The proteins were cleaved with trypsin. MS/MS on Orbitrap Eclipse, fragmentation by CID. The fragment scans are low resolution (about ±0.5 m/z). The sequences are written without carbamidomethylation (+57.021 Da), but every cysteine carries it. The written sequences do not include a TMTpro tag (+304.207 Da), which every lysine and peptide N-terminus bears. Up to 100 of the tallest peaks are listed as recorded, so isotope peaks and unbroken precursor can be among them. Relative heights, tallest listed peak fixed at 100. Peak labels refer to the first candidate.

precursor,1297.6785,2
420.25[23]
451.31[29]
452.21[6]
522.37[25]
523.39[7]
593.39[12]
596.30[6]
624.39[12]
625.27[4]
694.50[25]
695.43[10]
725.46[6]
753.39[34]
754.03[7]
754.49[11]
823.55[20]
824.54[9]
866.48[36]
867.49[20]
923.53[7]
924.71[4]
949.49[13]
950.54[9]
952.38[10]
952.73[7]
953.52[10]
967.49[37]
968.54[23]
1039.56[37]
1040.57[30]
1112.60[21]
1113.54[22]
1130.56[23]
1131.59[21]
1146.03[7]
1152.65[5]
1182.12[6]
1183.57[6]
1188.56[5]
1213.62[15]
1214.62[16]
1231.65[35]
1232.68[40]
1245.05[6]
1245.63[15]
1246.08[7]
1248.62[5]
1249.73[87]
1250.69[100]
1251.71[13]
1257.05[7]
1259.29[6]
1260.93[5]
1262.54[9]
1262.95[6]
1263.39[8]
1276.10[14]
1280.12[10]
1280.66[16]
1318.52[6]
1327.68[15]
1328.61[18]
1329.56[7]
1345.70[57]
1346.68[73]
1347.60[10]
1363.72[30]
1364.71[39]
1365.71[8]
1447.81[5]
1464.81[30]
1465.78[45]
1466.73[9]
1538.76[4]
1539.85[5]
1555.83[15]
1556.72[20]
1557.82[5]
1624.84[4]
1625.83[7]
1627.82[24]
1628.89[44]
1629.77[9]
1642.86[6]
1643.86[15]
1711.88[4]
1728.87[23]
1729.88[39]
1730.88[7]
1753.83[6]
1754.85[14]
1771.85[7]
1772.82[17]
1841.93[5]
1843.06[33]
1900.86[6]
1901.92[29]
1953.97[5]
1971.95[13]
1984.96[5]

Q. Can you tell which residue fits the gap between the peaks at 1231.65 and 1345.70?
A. A gap of 114.05 fits asparagine (N), residue mass 114.04.

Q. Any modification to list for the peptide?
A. Modifications to report: none.

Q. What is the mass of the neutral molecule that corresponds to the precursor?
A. With 1.00728 as the proton mass, (m/z − 1.00728) × 2 = 2593.342 Da.

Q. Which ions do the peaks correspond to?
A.
m/z 1249.73: y9
m/z 1346.68: y10-NH3
m/z 1345.70: b9
m/z 1232.68: y9-NH3
m/z 967.49: b6
m/z 1039.56: y7
m/z 866.48: b5
m/z 1231.65: b8
m/z 753.39: b4
m/z 1464.81: y11
m/z 1363.72: y10
m/z 1040.57: y7 iso1
m/z 451.31: y1
m/z 522.37: y2
m/z 694.50: y4
m/z 1627.82: y12
m/z 968.54: b6 iso1
m/z 420.25: b1
m/z 1130.56: b7
m/z 1728.87: y13
m/z 1113.54: b7-NH3
m/z 1112.60: b7-H2O
m/z 823.55: y5
m/z 867.49: b5 iso1
m/z 1328.61: b9-NH3
m/z 1214.62: b8-NH3
m/z 1327.68: b9-H2O
m/z 1555.83: b11
m/z 1213.62: b8-H2O
m/z 1754.85: b13-NH3
m/z 949.49: b6-H2O
m/z 593.39: y3
m/z 624.39: b3
m/z 1347.60: y10-NH3 iso1
m/z 695.43: y4 iso1
m/z 824.54: y5 iso1
m/z 950.54: b6-H2O iso1
m/z 952.73: y6
m/z 1771.85: b13
m/z 1625.83: b12-NH3
m/z 1329.56: b9-NH3 iso1
m/z 523.39: y2 iso1
m/z 452.21: y1 iso1
m/z 725.46: a4
m/z 596.30: a3
m/z 1900.86: b14
m/z 1753.83: b13-H2O
m/z 1642.86: b12
m/z 1841.93: y14
m/z 1152.65: y8
m/z 1447.81: y11-NH3
m/z 1953.97: y15-NH3
m/z 1984.96: b15-NH3
m/z 1539.85: b11-NH3 iso1
m/z 625.27: b3 iso1
m/z 1711.88: y13-NH3
m/z 1624.84: b12-H2O
m/z 1538.76: b11-NH3

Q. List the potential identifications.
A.
  DGFELTYTNPLSEETAAK: 99%